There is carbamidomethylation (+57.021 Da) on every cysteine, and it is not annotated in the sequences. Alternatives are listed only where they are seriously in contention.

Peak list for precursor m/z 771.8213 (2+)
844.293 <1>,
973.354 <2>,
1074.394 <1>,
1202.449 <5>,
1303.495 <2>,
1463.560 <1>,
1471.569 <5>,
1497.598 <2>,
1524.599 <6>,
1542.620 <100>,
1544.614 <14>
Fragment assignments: 844.29: y6 | 973.35: y7 +E | 1074.39: y8 +T | 1202.45: y10 +GA | 1303.50: y11 +T | 1471.57: y13 +PA | 1542.62: p
Candidates, best first:
  APATGATEDCFSCR: 0.90
Mods: only the fixed ones
Theoretical neutral mass: 1541.6239 Da
Mass error: +2.7 ppm
Share of listed intensity explained: 84%
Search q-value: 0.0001
Species: Periconia digitata
Neutral mass: 1541.628 Da

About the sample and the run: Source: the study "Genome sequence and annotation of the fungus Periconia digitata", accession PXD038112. Sample source (organism): Periconia digitata. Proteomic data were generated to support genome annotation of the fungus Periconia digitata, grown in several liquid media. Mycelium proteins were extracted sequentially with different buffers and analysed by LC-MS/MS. Sample conditions: strain: Y3 (CNCM I-4278); material: mycelium. The peptides come from proteins digested with trypsin. Instrument = timsTOF Pro.